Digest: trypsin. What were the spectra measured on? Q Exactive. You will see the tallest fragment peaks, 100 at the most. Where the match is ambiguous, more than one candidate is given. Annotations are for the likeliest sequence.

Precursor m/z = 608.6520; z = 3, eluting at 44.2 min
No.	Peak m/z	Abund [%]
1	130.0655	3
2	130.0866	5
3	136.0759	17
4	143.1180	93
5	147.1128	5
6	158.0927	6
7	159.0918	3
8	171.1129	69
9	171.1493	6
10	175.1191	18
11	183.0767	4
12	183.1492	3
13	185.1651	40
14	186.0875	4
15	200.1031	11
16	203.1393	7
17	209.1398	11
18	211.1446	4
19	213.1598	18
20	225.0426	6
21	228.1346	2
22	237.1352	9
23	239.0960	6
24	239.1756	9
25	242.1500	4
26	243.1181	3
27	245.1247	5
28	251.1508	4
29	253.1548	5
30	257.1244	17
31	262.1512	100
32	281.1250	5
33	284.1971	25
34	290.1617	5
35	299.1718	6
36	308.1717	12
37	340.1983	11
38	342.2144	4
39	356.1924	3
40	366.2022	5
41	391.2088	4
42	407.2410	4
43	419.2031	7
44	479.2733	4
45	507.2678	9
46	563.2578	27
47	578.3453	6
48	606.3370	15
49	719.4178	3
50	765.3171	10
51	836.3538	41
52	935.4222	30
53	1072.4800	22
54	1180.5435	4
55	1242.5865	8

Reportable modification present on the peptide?
No reportable modification.

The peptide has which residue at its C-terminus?
Arginine, symbol R.

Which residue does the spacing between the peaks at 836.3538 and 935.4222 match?
Gap: 99.0684 | Match: valine (V) | Residue mass: 99.0684

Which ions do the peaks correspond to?
175.1191 (y1), 262.1512 (y2), 563.2578 (y4), 765.3171 (y6), 836.3538 (y7), 935.4222 (y8), 1072.4800 (y9), 1242.5865 (y11), 171.1129 (b2), 284.1971 (b3), 158.0927 (y1-NH3), 245.1247 (y2-NH3), 143.1180 (a2), 185.1651 (int VL-CO), 186.0875 (int QG), 200.1031 (int AQ), 209.1398 (int HV-CO), 213.1598 (int VL), 237.1352 (int HV), 251.1508 (int LH), 257.1244 (int AQG), 299.1718 (int VAQ), 308.1717 (int GLH), 356.1924 (int VAQG), 407.2410 (int GLHV), 159.0918 (immonium W)

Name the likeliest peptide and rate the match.
AVLVAQGLHVASDWDSR 99%

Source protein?
Secreted phosphoprotein 1 (SPP1, F7AYC1), residues 203 to 219.

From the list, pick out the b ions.
b2 and b3.

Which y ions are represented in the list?
y1, y2, y4, y6, y7, y8, y9 and y11.